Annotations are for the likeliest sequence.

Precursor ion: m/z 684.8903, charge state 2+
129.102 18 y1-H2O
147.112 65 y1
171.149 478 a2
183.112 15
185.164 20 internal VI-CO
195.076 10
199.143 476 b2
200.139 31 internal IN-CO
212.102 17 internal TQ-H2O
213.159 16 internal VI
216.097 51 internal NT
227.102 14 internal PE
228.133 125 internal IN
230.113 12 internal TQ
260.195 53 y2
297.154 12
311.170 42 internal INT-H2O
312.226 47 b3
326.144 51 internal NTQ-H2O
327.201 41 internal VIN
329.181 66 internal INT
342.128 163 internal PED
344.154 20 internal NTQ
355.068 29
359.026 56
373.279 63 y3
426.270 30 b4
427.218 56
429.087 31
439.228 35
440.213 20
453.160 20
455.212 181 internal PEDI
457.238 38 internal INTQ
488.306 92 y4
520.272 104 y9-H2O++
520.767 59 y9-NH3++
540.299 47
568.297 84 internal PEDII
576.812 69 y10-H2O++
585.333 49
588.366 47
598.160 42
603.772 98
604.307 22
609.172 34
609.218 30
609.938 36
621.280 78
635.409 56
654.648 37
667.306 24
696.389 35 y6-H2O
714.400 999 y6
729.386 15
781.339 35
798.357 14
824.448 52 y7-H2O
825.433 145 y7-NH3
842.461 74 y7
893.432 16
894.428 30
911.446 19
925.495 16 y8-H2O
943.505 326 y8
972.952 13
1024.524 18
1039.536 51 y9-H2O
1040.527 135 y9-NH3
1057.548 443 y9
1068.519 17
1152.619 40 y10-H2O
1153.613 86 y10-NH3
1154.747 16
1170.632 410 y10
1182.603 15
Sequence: VVINTQPEDIIK (confident, 99%)
Calculated monoisotopic mass: 1367.7660 Da
Error: +0.0 ppm
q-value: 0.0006
Source protein: Dynein heavy chain (SS50377_12114, V6LU11)
Protein's organism: Spironucleus salmonicida
Measured neutral mass: 1367.766 Da
Order not fixed by the main ion series: P7-E8

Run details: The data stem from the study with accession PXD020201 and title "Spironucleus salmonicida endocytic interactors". The sample was taken from Spironucleus salmonicida. Sample conditions: extract: native anti-HA co-immunoprecipitation eluate. Digestion of the proteins employed trypsin. Mass spectrometer: Orbitrap Fusion Lumos.